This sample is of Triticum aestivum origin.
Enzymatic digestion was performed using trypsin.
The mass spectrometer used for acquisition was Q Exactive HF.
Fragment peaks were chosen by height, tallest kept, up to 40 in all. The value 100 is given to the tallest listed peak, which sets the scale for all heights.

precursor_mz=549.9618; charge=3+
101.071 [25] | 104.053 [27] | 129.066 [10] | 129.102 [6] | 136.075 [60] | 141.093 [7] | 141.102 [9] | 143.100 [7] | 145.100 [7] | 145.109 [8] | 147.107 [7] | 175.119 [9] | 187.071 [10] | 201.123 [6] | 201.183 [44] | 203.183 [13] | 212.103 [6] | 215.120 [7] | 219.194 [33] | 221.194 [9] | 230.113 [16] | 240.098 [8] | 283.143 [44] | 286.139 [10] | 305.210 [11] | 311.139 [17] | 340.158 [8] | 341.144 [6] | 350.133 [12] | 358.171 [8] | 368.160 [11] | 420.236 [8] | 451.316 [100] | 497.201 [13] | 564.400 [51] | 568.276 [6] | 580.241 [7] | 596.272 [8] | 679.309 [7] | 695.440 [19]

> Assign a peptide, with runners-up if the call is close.
FYGEVTQQMLK(+304.21) (firm)

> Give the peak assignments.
{"451.316": "y1 +K(+304.21)", "564.400": "y2 +L", "695.440": "y3 +M", "311.139": "b2 +FY", "368.160": "b3 +G", "497.201": "b4 +E", "596.272": "b5 +V", "679.309": "b6-18", "283.143": "a2", "568.276": "a5", "187.071": "GE internal", "201.123": "VT internal", "212.103": "TQ-18 internal", "230.113": "TQ internal", "286.139": "GEV internal", "340.158": "TQQ-18 internal", "350.133": "YGE internal", "358.171": "TQQ internal", "101.071": "imm. Q", "104.053": "imm. M", "136.075": "imm. Y", "305.210": "intact tag"}

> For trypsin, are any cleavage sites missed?
No.

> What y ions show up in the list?
y1, y2 and y3.

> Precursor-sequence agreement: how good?
Theory gives m/z 549.9621; the error is then -0.6 ppm.